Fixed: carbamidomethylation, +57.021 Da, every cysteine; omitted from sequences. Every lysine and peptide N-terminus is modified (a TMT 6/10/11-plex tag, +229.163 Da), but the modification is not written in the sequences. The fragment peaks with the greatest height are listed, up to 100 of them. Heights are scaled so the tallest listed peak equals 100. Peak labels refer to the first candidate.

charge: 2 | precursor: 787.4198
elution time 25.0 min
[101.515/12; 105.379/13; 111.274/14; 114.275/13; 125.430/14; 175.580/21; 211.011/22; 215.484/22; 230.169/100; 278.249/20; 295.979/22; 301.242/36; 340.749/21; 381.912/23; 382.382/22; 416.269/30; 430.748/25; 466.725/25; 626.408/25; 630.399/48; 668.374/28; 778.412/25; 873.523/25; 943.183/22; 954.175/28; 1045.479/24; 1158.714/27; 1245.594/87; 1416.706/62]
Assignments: 1045.479 y9+; 1245.594 y11+ +SL; 416.269 b2+ +VS; 630.399 b4+ +LT; 873.523 b7+ +VSG; 301.242 a1+; 778.412 parent-H2O++; 230.169 intact tag
Sequence: VSLTVSGHTCQR
Match confidence: highly likely, 90%
Precursor error: +0.3 ppm | Matched intensity: 44% | Cleavages seen: 5 of 11 | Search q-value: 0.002 | Protein match: Plasminogen (PLG, A0ABI7ZLQ3) | Protein's organism: Felis catus | Measured neutral mass: 1572.825 Da

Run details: The specimen is from Felis catus. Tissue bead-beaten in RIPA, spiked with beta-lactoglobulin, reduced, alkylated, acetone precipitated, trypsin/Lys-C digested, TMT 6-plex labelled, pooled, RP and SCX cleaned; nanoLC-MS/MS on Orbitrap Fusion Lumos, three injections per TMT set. Sample conditions: material: kidney medulla. The peptides result from digestion with trypsin. Mass spectrometer used: Orbitrap Fusion Lumos.